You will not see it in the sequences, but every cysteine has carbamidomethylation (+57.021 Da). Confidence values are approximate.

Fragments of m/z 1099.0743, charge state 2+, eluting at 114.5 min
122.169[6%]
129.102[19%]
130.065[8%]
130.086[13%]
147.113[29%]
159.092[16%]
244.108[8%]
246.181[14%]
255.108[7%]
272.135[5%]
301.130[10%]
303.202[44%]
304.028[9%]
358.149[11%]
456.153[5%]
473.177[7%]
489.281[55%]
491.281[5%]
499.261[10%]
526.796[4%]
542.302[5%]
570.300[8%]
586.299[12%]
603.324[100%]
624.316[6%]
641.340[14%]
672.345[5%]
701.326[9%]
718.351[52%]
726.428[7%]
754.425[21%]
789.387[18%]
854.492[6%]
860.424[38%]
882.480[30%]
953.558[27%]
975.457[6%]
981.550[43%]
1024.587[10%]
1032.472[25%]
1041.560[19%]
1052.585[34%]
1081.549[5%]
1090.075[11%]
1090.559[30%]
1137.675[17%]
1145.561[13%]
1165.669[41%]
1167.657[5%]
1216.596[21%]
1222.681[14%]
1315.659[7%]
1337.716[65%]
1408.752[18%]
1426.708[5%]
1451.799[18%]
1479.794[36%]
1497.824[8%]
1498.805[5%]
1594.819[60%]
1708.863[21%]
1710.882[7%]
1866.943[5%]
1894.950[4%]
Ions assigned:
129.10: y1-H2O
130.09: y1-NH3
147.11: y1
159.09: immonium W
244.11: internal-WG
246.18: y2
255.11: b2-NH3
272.14: b2
301.13: internal-NW
303.20: y3
358.15: internal-NWG
473.18: internal-N[Deamidated]NWG
489.28: y4
499.26: b4
526.80: b10 2+
542.30: a5
570.30: b5
586.30: y5-NH3
603.32: y5
624.32: b6-NH3
641.34: b6
701.33: y6-NH3
718.35: y6
726.43: a7
754.43: b7
789.39: y7
860.42: y8
882.48: b8
953.56: a9
975.46: y9
981.55: b9
1024.59: a10
1032.47: y10
1041.56: y20 2+
1052.59: b10
1090.08: precursor-H2O 2+
1090.56: precursor-NH3 2+
1137.68: a11
1145.56: y11
1165.67: b11
1216.60: y12
1222.68: b12
1315.66: y13
1337.72: b13
1408.75: b14
1426.71: y14-NH3
1451.80: a15
1479.79: b15
1594.82: b16
1708.86: b17
1866.94: a18
1894.95: b18
First choice: DRLNAALQVALGDAAN[Deamidated]NWGVK
Certainty: 99%
PTMs: deamidation on N16
Chemical formula: C95H153N29O31
Theoretical neutral mass: 2196.1287 Da
Precursor mass error: +2.4 ppm
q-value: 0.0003
From protein: Mec-2 family protein (HCBAA847_1951, A0AAI8MPP6)
Position in protein: 133-153
Organism: Helicobacter cinaedi
Order not shown by the fragments: L3-N4

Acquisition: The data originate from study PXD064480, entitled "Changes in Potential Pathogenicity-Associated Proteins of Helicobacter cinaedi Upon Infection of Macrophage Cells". The sample analysed here came from Helicobacter cinaedi CCUG 18818 = ATCC BAA-847. Conditions of this sample: strain: ATCC BAA-847. Protein digestion was performed with trypsin. Source instrument: Q Exactive HF.